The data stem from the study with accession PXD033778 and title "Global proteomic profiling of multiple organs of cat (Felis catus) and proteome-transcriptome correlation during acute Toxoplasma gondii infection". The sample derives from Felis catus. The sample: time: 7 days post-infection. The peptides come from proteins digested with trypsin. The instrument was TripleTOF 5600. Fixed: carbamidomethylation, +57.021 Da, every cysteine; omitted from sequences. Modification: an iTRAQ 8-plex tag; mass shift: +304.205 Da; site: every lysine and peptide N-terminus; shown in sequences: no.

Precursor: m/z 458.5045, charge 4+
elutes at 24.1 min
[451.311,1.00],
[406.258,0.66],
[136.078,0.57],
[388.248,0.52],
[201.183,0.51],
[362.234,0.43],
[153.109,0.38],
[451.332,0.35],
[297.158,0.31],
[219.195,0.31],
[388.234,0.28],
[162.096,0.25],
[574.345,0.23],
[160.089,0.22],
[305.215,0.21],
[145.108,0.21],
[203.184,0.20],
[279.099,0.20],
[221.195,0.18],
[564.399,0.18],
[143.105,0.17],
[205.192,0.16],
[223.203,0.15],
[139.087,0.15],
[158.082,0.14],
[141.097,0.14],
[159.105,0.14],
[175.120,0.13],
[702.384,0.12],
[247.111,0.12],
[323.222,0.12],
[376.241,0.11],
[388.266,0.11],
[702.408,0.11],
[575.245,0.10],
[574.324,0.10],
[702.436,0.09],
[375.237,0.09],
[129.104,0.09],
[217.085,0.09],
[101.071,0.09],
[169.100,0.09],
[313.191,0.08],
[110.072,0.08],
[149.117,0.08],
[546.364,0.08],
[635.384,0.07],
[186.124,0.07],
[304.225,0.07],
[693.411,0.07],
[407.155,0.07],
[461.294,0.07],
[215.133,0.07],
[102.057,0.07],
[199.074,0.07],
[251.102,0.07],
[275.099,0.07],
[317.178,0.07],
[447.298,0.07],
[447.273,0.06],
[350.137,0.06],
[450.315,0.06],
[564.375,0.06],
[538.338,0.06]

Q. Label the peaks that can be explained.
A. 101.071 (imm. Q) | 406.258 (b1) | 407.155 (internal-QYD) | 451.311 (y1) | 564.399 (y2) | 574.345 (b3) | 575.245 (internal-PAQYD) | 702.408 (b4)

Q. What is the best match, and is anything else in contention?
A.
  TPAQYDASELK, high, 99%

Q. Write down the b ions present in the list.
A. b1, b3 and b4.

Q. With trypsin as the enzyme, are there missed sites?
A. Zero.